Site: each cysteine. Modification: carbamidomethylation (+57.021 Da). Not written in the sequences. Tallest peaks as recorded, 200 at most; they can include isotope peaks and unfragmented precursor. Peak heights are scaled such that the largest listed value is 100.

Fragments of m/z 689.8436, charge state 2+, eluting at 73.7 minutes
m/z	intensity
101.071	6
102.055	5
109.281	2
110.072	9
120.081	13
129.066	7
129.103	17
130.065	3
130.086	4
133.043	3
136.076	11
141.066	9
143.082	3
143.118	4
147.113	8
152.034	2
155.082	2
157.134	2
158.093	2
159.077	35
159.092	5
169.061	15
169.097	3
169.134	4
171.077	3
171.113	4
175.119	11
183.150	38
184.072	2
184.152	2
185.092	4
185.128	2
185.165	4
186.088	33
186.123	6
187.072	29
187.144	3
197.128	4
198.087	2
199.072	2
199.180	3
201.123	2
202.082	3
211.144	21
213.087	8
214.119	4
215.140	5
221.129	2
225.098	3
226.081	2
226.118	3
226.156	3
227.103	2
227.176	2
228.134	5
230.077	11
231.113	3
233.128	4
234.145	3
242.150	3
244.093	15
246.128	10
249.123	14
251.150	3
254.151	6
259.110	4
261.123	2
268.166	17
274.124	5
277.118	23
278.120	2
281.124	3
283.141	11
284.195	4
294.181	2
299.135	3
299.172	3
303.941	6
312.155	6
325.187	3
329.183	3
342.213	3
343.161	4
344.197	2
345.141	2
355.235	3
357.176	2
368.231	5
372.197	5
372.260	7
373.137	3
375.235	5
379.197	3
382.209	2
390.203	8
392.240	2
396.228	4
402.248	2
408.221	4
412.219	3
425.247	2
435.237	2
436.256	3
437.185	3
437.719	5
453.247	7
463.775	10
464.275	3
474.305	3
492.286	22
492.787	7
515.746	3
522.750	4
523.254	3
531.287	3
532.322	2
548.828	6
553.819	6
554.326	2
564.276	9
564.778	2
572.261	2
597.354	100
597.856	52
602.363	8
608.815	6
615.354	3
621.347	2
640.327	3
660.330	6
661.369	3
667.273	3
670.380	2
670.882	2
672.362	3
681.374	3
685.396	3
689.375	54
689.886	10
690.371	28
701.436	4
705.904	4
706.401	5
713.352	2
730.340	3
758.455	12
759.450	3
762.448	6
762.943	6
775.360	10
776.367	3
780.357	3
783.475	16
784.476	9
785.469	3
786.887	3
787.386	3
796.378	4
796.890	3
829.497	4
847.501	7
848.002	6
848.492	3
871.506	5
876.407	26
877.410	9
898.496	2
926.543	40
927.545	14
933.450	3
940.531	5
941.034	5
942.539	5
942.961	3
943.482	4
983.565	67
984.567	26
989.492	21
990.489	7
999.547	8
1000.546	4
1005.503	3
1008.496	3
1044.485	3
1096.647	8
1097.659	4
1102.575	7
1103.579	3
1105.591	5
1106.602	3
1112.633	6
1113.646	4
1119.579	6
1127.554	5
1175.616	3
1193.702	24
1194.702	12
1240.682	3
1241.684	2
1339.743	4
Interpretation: EFILTDEEVQR [90%]
Molecular formula: C60H95N15O22 | Matched intensity: 13% | From protein: Vitamin D3 receptor (Vdr, P48281) | Location: 92-102 | Observed mass: 1377.673 Da | Stretches of unproven order: E1-F2, V9-Q10
Peak identities:
immonium Q	101.071
a1	102.055
immonium F	120.081
y1-NH3	158.093
y1	175.119
a2	249.123
b2-H2O	259.110
b2	277.118
b2 13C	278.120
b3-H2O	372.197
b3	390.203
y3	402.248
y4	531.287
y5	660.330
y6	775.360
y6 13C	776.367
y7	876.407
y7 13C	877.410
y8	989.492
y8 13C	990.489
y9	1102.575
y9 13C	1103.579
Probable second peptide in the scan: CLYASVLTAQPR, charge 2, m/z 689.86; its peaks: b2 274.124, b3 437.185, y6 685.396, y8 871.506, y9 942.539

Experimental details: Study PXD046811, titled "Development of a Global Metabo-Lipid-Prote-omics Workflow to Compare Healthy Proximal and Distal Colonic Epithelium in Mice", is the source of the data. Taxon: Mus musculus. Sample details: genotype: wild type; health: healthy. Digestion protease: trypsin. Peptides were fragmented with HCD and the spectra were recorded on Q Exactive HF-X.